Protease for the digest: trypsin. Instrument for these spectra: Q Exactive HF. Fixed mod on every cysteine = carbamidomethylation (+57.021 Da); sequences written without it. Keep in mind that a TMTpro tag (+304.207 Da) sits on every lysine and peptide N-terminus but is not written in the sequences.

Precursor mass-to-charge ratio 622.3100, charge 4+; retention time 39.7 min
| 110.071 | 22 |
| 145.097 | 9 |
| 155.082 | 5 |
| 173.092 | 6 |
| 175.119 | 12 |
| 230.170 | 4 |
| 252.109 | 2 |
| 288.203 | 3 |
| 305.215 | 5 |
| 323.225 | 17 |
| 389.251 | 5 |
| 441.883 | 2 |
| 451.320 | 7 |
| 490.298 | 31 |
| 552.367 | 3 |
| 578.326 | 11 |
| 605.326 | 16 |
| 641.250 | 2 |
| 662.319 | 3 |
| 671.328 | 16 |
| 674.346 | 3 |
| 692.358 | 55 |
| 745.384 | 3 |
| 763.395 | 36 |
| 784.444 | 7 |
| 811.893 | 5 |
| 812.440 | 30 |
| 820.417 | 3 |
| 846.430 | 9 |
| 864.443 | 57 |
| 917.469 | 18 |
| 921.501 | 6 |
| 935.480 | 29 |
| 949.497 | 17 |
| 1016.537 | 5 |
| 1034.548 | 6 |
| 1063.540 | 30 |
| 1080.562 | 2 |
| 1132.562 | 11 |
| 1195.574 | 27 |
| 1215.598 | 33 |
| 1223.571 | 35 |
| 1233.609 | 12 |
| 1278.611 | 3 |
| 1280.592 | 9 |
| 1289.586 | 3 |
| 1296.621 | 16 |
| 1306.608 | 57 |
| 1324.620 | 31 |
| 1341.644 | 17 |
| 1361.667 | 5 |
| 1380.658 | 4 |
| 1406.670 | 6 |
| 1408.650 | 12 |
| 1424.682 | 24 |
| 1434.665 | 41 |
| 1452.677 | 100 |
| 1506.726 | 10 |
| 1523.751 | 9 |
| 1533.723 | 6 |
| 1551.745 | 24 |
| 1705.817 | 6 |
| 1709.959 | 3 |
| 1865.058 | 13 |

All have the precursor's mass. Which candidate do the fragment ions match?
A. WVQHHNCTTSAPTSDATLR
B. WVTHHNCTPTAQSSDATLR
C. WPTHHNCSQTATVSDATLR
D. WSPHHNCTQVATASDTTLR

Answer: D
Matches among the b and y ions: 5 for A, 3 for B, 6 for C and 19 for D.

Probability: 0.98
Peaks accounted for:
1452.677  b9
864.443  y8
1306.608  b8-H2O
692.358  y6
1434.665  b9-H2O
763.395  y7
1223.571  b7
490.298  y4
1324.620  b8
812.440  b4
1063.540  b6
935.480  y9
1195.574  a7
1424.682  a9
1551.745  b10
110.071  Imm-H
917.469  y9-H2O
949.497  b5
1296.621  a8
605.326  y5
175.119  y1
578.326  b2
145.097  int(AT-CO)
1523.751  a10
846.430  y8-H2O
784.444  a4
1034.548  y10
1533.723  b10-H2O
1406.670  y13-NH3
921.501  a5
173.092  int(AT)
1705.817  b12-H2O
155.082  int(AT-H2O)
811.893  b11²⁺
389.251  y3
1016.537  y10-H2O
305.215  cleaved tag
745.384  y7-H2O
288.203  y2
674.346  y6-H2O
252.109  int(HN)